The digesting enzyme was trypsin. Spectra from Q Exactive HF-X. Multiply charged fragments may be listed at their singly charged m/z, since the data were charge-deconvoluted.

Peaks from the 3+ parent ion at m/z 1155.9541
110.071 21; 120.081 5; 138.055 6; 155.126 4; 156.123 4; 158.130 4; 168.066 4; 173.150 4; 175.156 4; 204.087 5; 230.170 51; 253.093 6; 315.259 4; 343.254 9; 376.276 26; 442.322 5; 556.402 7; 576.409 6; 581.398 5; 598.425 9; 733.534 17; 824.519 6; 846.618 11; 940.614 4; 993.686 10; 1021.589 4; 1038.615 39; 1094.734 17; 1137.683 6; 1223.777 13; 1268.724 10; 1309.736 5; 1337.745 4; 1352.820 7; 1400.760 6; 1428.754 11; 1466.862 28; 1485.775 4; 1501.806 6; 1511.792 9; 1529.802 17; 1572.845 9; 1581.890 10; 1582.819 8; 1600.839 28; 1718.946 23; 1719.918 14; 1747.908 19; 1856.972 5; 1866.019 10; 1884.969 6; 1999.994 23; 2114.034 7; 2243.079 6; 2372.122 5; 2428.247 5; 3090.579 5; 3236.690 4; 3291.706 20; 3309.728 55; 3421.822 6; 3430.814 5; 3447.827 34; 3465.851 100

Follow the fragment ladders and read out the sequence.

Precursor (3+) at m/z 1155.9541: neutral mass 3464.840 Da.

The y ions, taken from the C-terminus, build up from water plus a proton (19.018):
y1 376.276: +357.258 = K(+229.16)
y2 733.534: +357.258 = K(+229.16)
y3 846.618: +113.084 = L/I
y4 993.686: +147.068 = F
y5 1094.734: +101.048 = T
y6 1223.777: +129.043 = E
y7 1352.820: +129.043 = E
y8 1466.862: +114.042 = N
y9 1581.890: +115.028 = D
y10 1718.946: +137.056 = H
y11 1866.019: +147.073 = F
y ion 2428.247: +562.228 = an unresolved gap
Difference between MH+ and the last y ion: 1037.60 = an unresolved gap

Reading from the N-terminal end, the b series starts at a proton (1.007):
b1 343.254: +342.247 = L/I with the terminal +229.16
b2 442.322: +99.068 = V
b3 598.425: +156.103 = R
b5 824.519: +226.094 = a gap (could be E + P, in either order)
b7 1038.615: +214.096 = a gap (could be D + V, in either order)
b8 1137.683: +99.068 = V
b9 1268.724: +131.041 = M
b10 1428.754: +160.030 = C(+57.02)
b11 1529.802: +101.048 = T
b12 1600.839: +71.037 = A
b13 1747.908: +147.069 = F
b14 1884.969: +137.061 = H
b15 1999.994: +115.025 = D
b16 2114.034: +114.040 = N
b17 2243.079: +129.045 = E
b18 2372.122: +129.043 = E
b ion 3090.579: +718.457 = an unresolved gap
MH+ - H2O - last b ion: 357.26 = K(+229.16)

Combined: [TMT6plex]-LVR{226.094}{214.096}VMC[Carbamidomethyl]TAFHDNEETFLK[TMT6plex]K[TMT6plex]. These steps give only the mass of each gap. Any L could be I.

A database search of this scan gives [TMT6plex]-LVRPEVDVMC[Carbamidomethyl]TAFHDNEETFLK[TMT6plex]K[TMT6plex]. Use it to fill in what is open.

226.094 = PE (calculated 226.095)
214.096 = VD (calculated 214.095)
The whole peptide comes to 3464.840 Da, against 3464.840 measured.

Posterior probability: 0.99
Labelled peaks:
parent	3465.851
whole tag	230.170
b7	1038.615
y8	1466.862
b12	1600.839
y1	376.276
y10	1718.946
b15	1999.994
H immonium	110.071
b13	1747.908
y5	1094.734
b11	1529.802
y2	733.534
a13	1719.918
y6	1223.777
b10	1428.754
y3	846.618
y4	993.686
y11	1866.019
y9	1581.890
b9	1268.724
a12	1572.845
b1	343.254
b3	598.425
b11-H2O	1511.792
b12-H2O	1582.819
b16	2114.034
y7	1352.820
b5	824.519
b17	2243.079
a10	1400.760
b14	1884.969
int(HD)	253.093
a11	1501.806
b8	1137.683
y16	2428.247
b22	3090.579
b2	442.322
b18	2372.122
F immonium	120.081
a14	1856.972
b3-NH3	581.398
b7-NH3	1021.589
a1	315.259